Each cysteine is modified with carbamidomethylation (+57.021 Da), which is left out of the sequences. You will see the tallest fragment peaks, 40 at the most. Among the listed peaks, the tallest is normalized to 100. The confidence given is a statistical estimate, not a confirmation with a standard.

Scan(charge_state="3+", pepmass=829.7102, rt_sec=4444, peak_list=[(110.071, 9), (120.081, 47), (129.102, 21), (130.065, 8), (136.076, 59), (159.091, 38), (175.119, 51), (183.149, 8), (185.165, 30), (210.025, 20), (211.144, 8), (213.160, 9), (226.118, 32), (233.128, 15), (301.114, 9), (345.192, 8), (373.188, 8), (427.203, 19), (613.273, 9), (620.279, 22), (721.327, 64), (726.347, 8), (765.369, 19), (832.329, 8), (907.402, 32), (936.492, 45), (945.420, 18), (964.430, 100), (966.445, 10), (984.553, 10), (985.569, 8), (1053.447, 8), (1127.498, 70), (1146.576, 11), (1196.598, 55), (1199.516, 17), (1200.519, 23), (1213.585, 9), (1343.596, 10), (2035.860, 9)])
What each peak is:
136.076 immonium Y
159.091 immonium W
175.119 y1
185.165 a2
213.160 b2
373.188 CIV internal
620.279 y5
721.327 y6
832.329 b7
907.402 y7
945.420 b8
964.430 y8
1127.498 y9
1343.596 b12-NH3
2035.860 b18-NH3
Assignment: LVDSPCCIVTSQYGWTANMER
Certainty: very likely
Modified residues: only the fixed ones
Formula: C105H163N29O35S3
Monoisotopic mass: 2486.1029 Da
Mass error: +2.4 ppm
Share of listed intensity explained: 55%
Backbone bonds with an ion: 9 of 20
Observed mass: 2486.109 Da
Order not shown by the fragments: L1-V2, D3-C7, V9-Q12, A17-E20

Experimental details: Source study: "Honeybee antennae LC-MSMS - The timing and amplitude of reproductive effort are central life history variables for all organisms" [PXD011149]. Sample origin: Apis mellifera. Digest: trypsin. Recorded on Q Exactive.